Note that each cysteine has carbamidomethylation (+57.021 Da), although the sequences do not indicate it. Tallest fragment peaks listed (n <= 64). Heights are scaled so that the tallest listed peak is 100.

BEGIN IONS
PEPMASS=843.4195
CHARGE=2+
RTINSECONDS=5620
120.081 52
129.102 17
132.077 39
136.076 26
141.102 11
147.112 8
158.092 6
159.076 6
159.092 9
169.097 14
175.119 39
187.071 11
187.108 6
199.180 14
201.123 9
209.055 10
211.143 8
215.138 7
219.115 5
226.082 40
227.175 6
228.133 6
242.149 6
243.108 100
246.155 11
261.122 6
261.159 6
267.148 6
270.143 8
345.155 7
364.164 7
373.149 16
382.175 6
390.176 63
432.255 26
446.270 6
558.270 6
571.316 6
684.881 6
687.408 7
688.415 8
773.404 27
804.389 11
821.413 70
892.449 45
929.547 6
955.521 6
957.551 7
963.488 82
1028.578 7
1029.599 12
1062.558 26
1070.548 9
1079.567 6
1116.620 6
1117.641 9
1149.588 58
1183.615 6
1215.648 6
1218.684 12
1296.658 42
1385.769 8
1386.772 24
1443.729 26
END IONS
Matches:
- NQFFSVAAPYESGLR - 0.99
Theoretical neutral mass: 1684.8209 Da
Precursor error: +2.1 ppm
Bond coverage: 9 of 14
Measured neutral mass: 1684.824 Da
Order not fixed by the main ion series: N1-Q2, P9-E11, S12-L14
Ion assignments: imm F (120.081); imm Y (136.076); int. AP-CO (141.102); y1-NH3 (158.092); int. AP (169.097); y1 (175.119); int. SV (187.108); b2-NH3 (226.082); int. VAA (242.149); b2 (243.108); int. PY (261.122); int. FFS-H2O (364.164); b3-NH3 (373.149); int. FFS (382.175); b3 (390.176); y4 (432.255); y7-NH3 (804.389); y7 (821.413); y8 (892.449); y9 (963.488); y10 (1062.558); y11 (1149.588); y12 (1296.658); y13 (1443.729)

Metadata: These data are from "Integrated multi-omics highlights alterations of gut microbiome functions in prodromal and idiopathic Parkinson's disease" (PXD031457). Experimental condition: organism: human gut metagenome; material: feces. Proteins were cut into peptides with trypsin. Data acquired on Q Exactive HF.